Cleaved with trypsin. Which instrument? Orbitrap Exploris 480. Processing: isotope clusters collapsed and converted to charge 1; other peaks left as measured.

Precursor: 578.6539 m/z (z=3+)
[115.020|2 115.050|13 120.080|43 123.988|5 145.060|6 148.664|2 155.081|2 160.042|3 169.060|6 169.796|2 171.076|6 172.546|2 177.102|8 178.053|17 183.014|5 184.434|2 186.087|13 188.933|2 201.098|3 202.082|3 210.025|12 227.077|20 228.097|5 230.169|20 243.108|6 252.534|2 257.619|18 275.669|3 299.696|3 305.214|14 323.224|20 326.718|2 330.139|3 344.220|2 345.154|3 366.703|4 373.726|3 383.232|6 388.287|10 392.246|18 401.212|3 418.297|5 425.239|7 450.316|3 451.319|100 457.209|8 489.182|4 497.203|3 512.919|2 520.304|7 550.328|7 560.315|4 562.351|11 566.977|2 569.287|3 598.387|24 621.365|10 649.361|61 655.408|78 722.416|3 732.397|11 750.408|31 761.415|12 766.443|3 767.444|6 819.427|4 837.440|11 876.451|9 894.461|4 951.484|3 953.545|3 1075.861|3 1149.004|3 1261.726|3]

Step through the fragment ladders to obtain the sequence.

The precursor has m/z 578.6539 and charge 3+, which gives a neutral mass of 1732.940 Da.

Series: y; read from: C-terminus; start: water plus a proton (19.018):
y1 451.319: +432.301 = K(+304.21)
y2 598.387: +147.068 = F
y3 655.408: +57.021 = G
The whole peptide (MH+) lies 1078.54 above the last y ion, matching an unassigned stretch

The b series is read from the N-terminus and starts from a proton (1.007):
b1 392.246: +391.239 = S with the terminal +304.21
b3 649.361: +257.115 = a mass that would fit A + W, or E + Q
b4 750.408: +101.047 = T
b5 837.440: +87.032 = S
b6 894.461: +57.021 = G
b7 951.484: +57.023 = G

Across the two ladders, b 951.484 to the complement of y 655.408: 128.06 = Q

These singly charged ions give only part of the sequence: (tmtpro)-S{257.115}TSGGQGFK(tmtpro).

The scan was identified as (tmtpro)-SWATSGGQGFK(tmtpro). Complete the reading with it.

WA accounts for the 257.115 gap (calc. 257.116).
Whole peptide: calculated 1732.939 Da, measured 1732.940.

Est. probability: 99%
Annotated peaks:
451.319  y_1 +K(tmtpro)
598.387  y_2 +F
299.696  y_2^2
655.408  y_3 +G
392.246  b_1 +(tmtpro)-S
649.361  b_3 +WA
750.408  b_4 +T
837.440  b_5 +S
894.461  b_6 +G
951.484  b_7 +G
766.443  y_4-NH3
560.315  b_2-H2O
732.397  b_4-H2O
819.427  b_5-H2O
876.451  b_6-H2O
550.328  a_2
621.365  a_3
722.416  a_4
115.050  int GG
145.060  int SG
186.087  int GQ
202.082  int SGG
243.108  int GGQ
330.139  int SGGQ
120.080  F immonium
305.214  intact tag